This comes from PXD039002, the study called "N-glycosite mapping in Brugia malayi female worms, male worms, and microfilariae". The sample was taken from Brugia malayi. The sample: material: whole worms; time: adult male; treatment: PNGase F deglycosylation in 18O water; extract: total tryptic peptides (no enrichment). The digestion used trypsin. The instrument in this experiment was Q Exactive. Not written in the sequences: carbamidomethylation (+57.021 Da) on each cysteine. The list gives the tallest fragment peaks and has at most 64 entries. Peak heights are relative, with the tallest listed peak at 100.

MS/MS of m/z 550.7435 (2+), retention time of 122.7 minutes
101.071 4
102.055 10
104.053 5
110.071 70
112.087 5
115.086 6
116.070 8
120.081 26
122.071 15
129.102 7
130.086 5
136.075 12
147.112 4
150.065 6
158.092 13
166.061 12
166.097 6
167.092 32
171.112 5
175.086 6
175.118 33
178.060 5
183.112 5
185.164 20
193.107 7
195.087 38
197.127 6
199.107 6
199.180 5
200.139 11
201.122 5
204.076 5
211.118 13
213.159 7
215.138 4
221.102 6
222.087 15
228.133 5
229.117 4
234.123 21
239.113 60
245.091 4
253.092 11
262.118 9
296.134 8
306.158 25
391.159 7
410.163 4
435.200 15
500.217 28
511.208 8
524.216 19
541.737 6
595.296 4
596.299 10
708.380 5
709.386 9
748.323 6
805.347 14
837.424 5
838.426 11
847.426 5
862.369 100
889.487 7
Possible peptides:
- THGGPTDEMR (99%)
Formula: C43H69N15O17S
Monoisotopic mass: 1099.4717 Da
Error: +0.7 ppm
Matched intensity: 58%
Bonds covered: 7 of 9
Neutral mass: 1099.472 Da
Stretches of unproven order: P5-D7
Explained peaks:
101.071 4 none
102.055 10 E immonium
104.053 5 M immonium
110.071 70 H immonium
112.087 5 R-NH3 immonium
115.086 6 none
116.070 8 none
120.081 26 none
122.071 15 none
129.102 7 none
130.086 5 none
136.075 12 none
147.112 4 none
150.065 6 none
158.092 13 y1-NH3
166.061 12 none
166.097 6 none
167.092 32 internal HG-CO
171.112 5 internal PT-CO
175.086 6 none
175.118 33 y1
178.060 5 none
183.112 5 none
185.164 20 none
193.107 7 none
195.087 38 internal HG
197.127 6 none
199.107 6 internal PT
199.180 5 none
200.139 11 none
201.122 5 none
204.076 5 none
211.118 13 a2
213.159 7 none
215.138 4 none
221.102 6 b2-H2O
222.087 15 none
228.133 5 none
229.117 4 none
234.123 21 none
239.113 60 b2
245.091 4 none
253.092 11 none
262.118 9 none
296.134 8 b3
306.158 25 y2
391.159 7 none
410.163 4 none
435.200 15 y3
500.217 28 y9²⁺
511.208 8 none
524.216 19 none
541.737 6 precursor-H2O²⁺
595.296 4 none
596.299 10 none
708.380 5 none
709.386 9 none
748.323 6 y6
805.347 14 y7
837.424 5 none
838.426 11 none
847.426 5 none
862.369 100 y8
889.487 7 none